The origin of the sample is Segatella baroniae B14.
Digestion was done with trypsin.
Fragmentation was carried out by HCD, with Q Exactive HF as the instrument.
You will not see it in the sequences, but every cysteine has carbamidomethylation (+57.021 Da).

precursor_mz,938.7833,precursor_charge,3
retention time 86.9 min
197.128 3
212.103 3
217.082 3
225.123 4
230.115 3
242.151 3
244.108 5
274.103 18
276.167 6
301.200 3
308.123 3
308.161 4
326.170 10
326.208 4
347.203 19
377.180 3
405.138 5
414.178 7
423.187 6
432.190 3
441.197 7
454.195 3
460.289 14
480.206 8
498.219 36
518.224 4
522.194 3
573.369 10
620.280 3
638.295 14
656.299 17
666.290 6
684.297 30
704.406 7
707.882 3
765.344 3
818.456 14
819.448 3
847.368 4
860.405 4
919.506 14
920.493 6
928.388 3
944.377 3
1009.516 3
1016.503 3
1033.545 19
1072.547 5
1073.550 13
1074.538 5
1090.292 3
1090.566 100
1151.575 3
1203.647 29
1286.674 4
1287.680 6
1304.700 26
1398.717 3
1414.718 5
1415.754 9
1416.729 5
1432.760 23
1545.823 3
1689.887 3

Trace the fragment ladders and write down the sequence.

Precursor m/z = 938.7833, charge = 3+, neutral mass = 2813.328 Da.

y series, reading in from the C-terminus, initial value water plus a proton (19.018):
y2 276.167: +257.149 = a gap that could be E + K, or R + T
y3 347.203: +71.036 = A
y4 460.289: +113.086 = L/I
y5 573.369: +113.080 = L/I
y6 704.406: +131.037 = M
y7 818.456: +114.050 = N
y8 919.506: +101.050 = T
y9 1033.545: +114.039 = N
y10 1090.566: +57.021 = G
y11 1203.647: +113.081 = L/I
y12 1304.700: +101.053 = T
y13 1432.760: +128.060 = Q
y? 1689.887: +257.127 = a gap that could be A + W, or E + K
Subtracting the last y ion from MH+: 1124.45 = an unassigned stretch

Reading the b ions from the N-terminus, with a proton (1.007) as the start:
b? 225.123: +224.116 = an unassigned stretch
b? 326.170: +101.047 = T
b? 441.197: +115.027 = D
b? 498.219: +57.022 = G
b? 684.297: +186.078 = W
b? 847.368: +163.071 = Y

Given the precursor mass, the b ion at 847.368 and the y ion at 1689.887 break bonds that are 278.09 apart: a gap that could be D + Y, or M + M(+15.99)

What the steps support is [gap 224.116]TDGWY[gap 278.09][gap 257.127]QTLGNTNMLLA[gap 257.149]; they leave the rest open. Each L may be isoleucine.

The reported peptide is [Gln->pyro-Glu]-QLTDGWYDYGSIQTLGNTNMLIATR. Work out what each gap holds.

- [Gln->pyro-Glu]-QL: calculated 224.116, observed 224.116
- DY: calculated 278.090, observed 278.09
- GSI: calculated 257.138, observed 257.127
- TR: calculated 257.149, observed 257.149
Calculated mass 2813.333 Da; observed 2813.328 Da.

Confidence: 99%
Labelled peaks: y2 276.167, y3 347.203, y4 460.289, y5 573.369, y6 704.406, y7 818.456, y8 919.506, y9 1033.545, y10 1090.566, y11 1203.647, y12 1304.700, y13 1432.760, y14 1545.823, y16 1689.887, b2 225.123, b3 326.170, b4 441.197, b5 498.219, b6 684.297, b7 847.368, y9-17 1016.503, y10-18 1072.547, y10-17 1073.550, y12-18 1286.674, y12-17 1287.680, y13-18^2+ 707.882, b3-18 308.161, b4-18 423.187, b5-18 480.206, b6-18 666.290, b8-18 944.377, a2 197.128, a6 656.299, QT-18 internal 212.103, TD internal 217.082, QT internal 230.115, IQ internal 242.151, GW internal 244.108, TDG internal 274.103, YGS internal 308.123, DGWY internal 522.194